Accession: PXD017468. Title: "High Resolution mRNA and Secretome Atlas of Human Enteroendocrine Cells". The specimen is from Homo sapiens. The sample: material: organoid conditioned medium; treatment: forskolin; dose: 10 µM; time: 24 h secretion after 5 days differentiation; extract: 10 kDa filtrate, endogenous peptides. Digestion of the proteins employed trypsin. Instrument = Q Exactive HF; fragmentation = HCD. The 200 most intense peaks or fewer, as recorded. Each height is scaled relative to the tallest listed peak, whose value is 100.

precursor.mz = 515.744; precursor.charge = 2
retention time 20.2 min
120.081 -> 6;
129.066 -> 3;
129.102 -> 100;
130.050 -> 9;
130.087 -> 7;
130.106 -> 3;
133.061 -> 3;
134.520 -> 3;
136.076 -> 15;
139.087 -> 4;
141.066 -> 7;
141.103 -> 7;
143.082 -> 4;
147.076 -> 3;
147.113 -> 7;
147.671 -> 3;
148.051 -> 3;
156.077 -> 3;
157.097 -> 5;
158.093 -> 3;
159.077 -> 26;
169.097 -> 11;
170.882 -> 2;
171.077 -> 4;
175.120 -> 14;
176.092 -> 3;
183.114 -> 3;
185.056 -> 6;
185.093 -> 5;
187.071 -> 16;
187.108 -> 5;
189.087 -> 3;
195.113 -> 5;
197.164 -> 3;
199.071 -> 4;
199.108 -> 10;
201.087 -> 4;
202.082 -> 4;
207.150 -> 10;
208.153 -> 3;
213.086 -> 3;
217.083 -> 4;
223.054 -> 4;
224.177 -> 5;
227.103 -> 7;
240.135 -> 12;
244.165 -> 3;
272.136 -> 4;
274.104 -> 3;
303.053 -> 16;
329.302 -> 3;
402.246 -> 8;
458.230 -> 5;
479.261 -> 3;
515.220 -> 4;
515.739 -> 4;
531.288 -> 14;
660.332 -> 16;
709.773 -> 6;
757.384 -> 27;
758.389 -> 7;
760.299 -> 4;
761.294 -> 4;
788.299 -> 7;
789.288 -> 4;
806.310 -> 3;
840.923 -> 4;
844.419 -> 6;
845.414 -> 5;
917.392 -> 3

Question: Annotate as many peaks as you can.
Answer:
y1	175.120
y3	402.246
y4	531.288
y5	660.332
y6	757.384
y7	844.419
y8²⁺	458.230
b2	187.071
b3	274.104
y1-NH3	158.093
y2-NH3	272.136
a2	159.077
y6 iso1	758.389

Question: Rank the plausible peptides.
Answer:
1. DASPEELNR, probability 99%

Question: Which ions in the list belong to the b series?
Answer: b2 and b3.

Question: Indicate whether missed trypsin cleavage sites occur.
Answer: No.